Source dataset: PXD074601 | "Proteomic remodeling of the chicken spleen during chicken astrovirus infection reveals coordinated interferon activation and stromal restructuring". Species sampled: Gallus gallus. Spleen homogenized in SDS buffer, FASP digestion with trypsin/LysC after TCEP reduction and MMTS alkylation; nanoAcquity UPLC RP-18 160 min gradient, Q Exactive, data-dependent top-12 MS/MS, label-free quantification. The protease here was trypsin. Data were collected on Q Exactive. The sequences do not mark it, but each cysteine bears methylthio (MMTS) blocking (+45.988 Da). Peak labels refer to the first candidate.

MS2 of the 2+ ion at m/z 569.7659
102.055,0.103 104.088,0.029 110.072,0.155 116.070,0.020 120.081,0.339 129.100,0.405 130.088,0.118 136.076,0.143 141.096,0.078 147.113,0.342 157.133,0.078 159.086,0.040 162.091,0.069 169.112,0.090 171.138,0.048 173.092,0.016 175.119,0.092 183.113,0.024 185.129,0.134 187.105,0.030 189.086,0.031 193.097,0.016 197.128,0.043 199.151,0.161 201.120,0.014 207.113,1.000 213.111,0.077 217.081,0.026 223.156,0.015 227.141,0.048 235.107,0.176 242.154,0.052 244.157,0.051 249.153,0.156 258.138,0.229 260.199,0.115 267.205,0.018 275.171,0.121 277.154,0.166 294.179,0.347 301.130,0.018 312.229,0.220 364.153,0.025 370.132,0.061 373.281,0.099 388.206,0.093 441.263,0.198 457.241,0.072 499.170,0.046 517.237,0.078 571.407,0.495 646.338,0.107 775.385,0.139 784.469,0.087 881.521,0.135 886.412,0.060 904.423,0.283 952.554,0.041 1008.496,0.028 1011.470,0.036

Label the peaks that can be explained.
102.06 [E immonium], 120.08 [F immonium], 130.09 [y1-NH3], 147.11 [y1], 207.11 [a2], 235.11 [b2], 275.17 [y2], 364.15 [b3], 517.24 [y8-H2O 2+], 646.34 [y5], 775.39 [y6], 886.41 [y7-H2O], 904.42 [y7]

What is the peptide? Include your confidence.
SFEEEEIQK, 99%